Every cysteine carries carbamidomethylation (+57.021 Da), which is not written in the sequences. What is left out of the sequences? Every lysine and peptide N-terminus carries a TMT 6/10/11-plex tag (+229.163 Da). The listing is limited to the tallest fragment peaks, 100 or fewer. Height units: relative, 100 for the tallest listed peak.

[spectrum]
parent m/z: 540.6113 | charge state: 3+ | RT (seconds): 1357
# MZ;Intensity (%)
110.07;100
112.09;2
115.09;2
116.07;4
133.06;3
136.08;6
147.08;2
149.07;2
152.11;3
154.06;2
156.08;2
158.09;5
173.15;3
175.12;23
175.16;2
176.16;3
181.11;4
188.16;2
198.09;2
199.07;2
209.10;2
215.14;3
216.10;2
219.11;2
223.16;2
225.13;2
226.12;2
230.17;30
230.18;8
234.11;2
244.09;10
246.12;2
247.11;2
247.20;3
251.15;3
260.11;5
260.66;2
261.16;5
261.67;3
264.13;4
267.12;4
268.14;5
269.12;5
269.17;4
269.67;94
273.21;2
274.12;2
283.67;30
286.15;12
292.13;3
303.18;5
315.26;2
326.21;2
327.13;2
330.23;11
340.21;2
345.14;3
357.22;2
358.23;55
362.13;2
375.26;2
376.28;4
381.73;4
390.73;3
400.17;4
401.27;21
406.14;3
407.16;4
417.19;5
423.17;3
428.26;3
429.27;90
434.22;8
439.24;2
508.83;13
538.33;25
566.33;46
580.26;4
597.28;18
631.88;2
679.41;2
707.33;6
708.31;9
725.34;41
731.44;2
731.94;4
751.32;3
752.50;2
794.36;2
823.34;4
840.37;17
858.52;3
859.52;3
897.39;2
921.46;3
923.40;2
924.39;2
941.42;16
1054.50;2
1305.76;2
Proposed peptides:
  QAHLTN[Deamidated]QYMQR [99%]
Modifications: deamidation on N6 | Monoisotopic mass: 1618.8089 Da | Intensity explained: 72% | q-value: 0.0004 | Organism: Homo sapiens
Peaks accounted for: imm H 110.07, b2 429.27, b1 358.23, b3 566.33, y5 725.34, whole tag 230.17, b3^2 283.67, a3 538.33, y1 175.12, a2 401.27, y4 597.28, y6 840.37, y7 941.42, y2-NH3 286.15, a1 330.23, int(N[Deamidated]Q) 244.09, y5-NH3 708.31, y3 434.22, imm Y 136.08, y2 303.18, y3-NH3 417.19, int(MQ) 260.11, y1-NH3 158.09, int(QY-CO) 264.13, y4-NH3 580.26, int(N[Deamidated]QY) 407.16, int(AH-CO) 181.11, b5-H2O^2 381.73, y6-NH3 823.34, b5^2 390.73, int(QY) 292.13, int(TN[Deamidated]Q) 345.14, int(HL) 251.15, int(QYM) 423.17, int(LT) 215.14, int(N[Deamidated]Q-CO) 216.10, int(TN[Deamidated]Q-H2O) 327.13, y8 1054.50, int(AH) 209.10, y7-NH3 924.39, b4^2 340.21, imm R-NH3 112.09, b4 679.41, y7-H2O 923.40, int(HL-CO) 223.16, b6-H2O^2 439.24

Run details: Sample species: Homo sapiens. Conditions of this sample: run type: fraction series; material: cells; fraction: 7. Digestion of the proteins employed trypsin. Fragmentation: HCD; instrument: Q Exactive HF.